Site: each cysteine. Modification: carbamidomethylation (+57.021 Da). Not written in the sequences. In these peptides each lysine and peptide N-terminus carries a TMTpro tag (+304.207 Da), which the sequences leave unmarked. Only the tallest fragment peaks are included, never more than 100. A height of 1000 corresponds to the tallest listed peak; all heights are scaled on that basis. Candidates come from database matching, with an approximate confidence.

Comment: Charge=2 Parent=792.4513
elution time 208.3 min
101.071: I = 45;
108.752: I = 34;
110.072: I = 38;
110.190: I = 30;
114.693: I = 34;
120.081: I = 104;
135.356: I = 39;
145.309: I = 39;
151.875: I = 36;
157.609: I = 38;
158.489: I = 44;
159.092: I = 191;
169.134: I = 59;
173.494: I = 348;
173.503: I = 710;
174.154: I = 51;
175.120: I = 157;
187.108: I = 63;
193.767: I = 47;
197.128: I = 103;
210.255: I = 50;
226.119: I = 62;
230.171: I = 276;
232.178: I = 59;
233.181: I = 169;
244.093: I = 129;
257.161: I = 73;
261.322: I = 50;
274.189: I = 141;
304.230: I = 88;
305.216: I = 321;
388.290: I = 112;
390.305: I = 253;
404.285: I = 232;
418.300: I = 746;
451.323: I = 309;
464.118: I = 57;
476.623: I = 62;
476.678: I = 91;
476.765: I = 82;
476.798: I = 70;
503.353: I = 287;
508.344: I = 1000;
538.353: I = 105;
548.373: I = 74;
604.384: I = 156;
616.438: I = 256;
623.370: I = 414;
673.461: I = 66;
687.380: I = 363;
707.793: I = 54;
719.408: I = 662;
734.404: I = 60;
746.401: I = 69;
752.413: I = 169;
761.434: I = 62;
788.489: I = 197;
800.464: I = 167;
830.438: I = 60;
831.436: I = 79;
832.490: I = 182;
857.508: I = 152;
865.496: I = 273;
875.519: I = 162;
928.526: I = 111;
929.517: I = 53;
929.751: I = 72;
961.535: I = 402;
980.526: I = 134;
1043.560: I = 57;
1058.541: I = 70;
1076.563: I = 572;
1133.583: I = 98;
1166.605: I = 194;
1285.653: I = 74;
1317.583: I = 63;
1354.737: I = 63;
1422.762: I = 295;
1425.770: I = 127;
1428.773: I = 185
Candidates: {"LWDLEN[+0.9840]GK": 0.99}
Molecular formula: C60[13C]14H116N12[15N]4O21 | Bonds covered: 7 of 7 | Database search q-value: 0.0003 | Order taken from the database: none
Fragment annotation: imm. W at 159.092 | whole tag at 305.216 | a1 at 390.305 | b1 at 418.300 | y1 at 451.323 | y2 at 508.344 | b2 at 604.384 | y3 at 623.370 | b3 at 719.408 | y4-H2O at 734.404 | y4 at 752.413 | b4 at 832.490 | y5 at 865.496 | b5 at 961.535 | y6 at 980.526 | b6 at 1076.563 | b7 at 1133.583 | y7 at 1166.605

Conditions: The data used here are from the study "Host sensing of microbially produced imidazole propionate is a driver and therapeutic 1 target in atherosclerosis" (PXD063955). Sample: Mus musculus. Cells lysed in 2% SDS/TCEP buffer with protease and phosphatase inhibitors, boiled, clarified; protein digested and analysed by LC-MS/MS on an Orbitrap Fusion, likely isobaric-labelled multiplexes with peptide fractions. enzyme=trypsin. The spectra come from Orbitrap Fusion, and fragmentation was by HCD.